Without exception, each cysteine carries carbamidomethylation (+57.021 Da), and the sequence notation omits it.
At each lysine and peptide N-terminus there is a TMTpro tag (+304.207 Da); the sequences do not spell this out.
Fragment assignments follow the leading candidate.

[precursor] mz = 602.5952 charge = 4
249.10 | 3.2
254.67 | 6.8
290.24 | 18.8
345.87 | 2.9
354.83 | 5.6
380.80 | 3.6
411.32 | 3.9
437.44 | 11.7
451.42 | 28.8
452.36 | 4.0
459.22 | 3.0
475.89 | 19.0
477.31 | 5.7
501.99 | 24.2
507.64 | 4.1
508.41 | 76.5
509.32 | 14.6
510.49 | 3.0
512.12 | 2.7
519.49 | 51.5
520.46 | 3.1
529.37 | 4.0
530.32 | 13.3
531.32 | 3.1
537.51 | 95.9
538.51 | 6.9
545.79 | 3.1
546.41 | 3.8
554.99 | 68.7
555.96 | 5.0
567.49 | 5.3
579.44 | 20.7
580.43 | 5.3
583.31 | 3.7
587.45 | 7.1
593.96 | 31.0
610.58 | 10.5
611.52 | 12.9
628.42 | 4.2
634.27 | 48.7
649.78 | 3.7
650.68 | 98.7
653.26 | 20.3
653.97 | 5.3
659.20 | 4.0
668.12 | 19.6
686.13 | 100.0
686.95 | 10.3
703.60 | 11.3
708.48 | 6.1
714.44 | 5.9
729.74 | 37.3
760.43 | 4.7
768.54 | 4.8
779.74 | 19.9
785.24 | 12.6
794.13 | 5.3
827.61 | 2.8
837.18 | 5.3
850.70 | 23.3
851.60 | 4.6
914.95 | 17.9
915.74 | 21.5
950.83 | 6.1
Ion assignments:
290.24  y3++
437.44  b6++
451.42  y1+
452.36  y1+ 13C
475.89  y6++
477.31  b2+
501.99  b7++
508.41  y2+
509.32  y2+ 13C
519.49  y7++
537.51  b8++
546.41  a3+
554.99  y8++
579.44  y3+
580.43  y3+ 13C
593.96  b9++
611.52  y9++
650.68  b10++
668.12  y10++
686.13  b11++
703.60  y11++
708.48  y4+
729.74  b12++
760.43  b5+
785.24  b13-H2O++
794.13  b13++
850.70  b14++
914.95  b15++
Proposed sequence: TAPADIEALLASEIEAGK [99%]
Calculated monoisotopic mass: 2406.3503 Da; Cleavages seen: 14 of 17; Organism: Streptomyces venezuelae; Neutral mass: 2406.352 Da; Specificity: one end was not made by the enzyme

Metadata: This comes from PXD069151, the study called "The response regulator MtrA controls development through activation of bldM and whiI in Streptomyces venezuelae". This sample is of Streptomyces venezuelae origin. Proteolysis: trypsin. The instrument was Orbitrap Eclipse, and the fragmentation method was CID. Fragment m/z values are accurate only to about 0.5.